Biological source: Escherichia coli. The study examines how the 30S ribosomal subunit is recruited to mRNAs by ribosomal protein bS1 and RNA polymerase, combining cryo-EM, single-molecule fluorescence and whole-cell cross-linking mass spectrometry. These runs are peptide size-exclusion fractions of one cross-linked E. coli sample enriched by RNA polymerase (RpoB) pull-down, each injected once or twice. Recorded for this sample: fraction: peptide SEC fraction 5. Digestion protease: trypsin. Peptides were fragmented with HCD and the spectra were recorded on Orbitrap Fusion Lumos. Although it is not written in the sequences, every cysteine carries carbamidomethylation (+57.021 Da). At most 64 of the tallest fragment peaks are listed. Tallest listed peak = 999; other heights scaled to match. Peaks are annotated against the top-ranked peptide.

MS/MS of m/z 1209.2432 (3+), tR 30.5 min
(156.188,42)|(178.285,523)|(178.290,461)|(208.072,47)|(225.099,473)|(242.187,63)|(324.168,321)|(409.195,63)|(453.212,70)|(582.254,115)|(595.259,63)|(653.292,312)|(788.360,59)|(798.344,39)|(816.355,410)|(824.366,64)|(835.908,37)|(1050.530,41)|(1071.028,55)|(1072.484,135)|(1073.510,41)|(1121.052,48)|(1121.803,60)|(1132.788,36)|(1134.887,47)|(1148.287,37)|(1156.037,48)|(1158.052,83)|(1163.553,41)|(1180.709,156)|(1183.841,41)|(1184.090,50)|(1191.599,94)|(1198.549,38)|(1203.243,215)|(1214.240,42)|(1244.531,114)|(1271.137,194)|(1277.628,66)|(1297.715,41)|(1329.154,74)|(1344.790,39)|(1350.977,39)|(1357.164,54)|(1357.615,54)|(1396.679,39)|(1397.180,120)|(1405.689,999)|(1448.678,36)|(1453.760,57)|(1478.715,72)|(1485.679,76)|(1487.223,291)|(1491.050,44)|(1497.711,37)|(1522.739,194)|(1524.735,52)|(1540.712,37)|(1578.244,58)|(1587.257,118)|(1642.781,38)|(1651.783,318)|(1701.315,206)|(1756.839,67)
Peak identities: y3 +MMK at 409.195; y5 +GE at 595.259; y7 +TQ at 824.366; y9 +TF at 1072.484; y11 +GD at 1244.531; y12 +I at 1357.615; y13 +Q at 1485.679; y16 +GTI at 1756.839; y21 2+ at 1158.052; y23 2+ +IL at 1271.137; y25 2+ +GD at 1357.164; y26 2+ +P at 1405.689; y27 2+ +Y at 1487.223; y28 2+ +A at 1522.739; y29 2+ +E at 1587.257; y30 2+ +E at 1651.783; y31 2+ +V at 1701.315; b2 +SH at 225.099; b3 +V at 324.168; b4 +E at 453.212; b5 +E at 582.254; b6 +A at 653.292; b7 +Y at 816.355; b11 at 1198.549; b20 2+ at 1071.028; b22 2+ +QI at 1191.599; b24 2+ +GD at 1277.628; y26-H2O 2+ at 1396.679; y26-NH3 2+ at 1397.180; y27-NH3 2+ at 1478.715; y29-H2O 2+ at 1578.244; y30-H2O 2+ at 1642.781; b7-H2O at 798.344; a7 at 788.360; precursor-H2O 3+ at 1203.243
Proposed sequence: SHVEEAYPGDILGLHNHGTIQIGDTFTQGEMMK
Conf.: 99%
Also possible: none found
Mods: none
Monoisotopic mass: 3624.6977 Da
Precursor error: +2.8 ppm
Intensity explained: 71%
Cleavages seen: 18 of 32
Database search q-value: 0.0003
From protein: Peptide chain release factor 3 (prfC, P0A7I6)
Neutral mass: 3624.708 Da